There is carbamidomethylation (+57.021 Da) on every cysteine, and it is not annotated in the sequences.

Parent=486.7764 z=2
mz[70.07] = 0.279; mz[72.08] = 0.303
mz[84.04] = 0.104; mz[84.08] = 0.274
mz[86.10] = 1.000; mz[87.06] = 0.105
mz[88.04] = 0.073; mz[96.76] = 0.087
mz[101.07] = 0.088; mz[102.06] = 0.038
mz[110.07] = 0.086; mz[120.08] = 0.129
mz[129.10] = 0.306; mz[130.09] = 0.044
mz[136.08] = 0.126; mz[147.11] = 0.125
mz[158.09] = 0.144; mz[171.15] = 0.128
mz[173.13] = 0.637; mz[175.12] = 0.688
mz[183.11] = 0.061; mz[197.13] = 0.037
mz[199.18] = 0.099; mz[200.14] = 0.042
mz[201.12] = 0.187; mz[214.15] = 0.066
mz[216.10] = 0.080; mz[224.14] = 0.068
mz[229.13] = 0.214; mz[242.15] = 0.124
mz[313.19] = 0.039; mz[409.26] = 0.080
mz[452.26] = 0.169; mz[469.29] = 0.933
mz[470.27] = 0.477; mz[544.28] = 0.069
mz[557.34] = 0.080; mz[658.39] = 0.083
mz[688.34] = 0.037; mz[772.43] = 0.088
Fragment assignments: 175.12 [y1 +R]; 557.34 [y5]; 658.39 [y6 +T]; 772.43 [y7 +N]; 201.12 [b2 +SI]; 158.09 [y1-NH3]; 183.11 [b2-H2O]; 173.13 [a2]; 216.10 [internal NT]; 70.07 [imm P]; 86.10 [imm L/I]; 87.06 [imm N]
Ranked matches:
* SINTATPLR, moderate

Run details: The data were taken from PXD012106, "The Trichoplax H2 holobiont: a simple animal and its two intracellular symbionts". The sample under study is from Trichoplax sp. H2. Sample conditions: material: whole animals. The protein sample was treated with trypsin for digestion. Acquisition details: instrument Q Exactive, fragmentation HCD.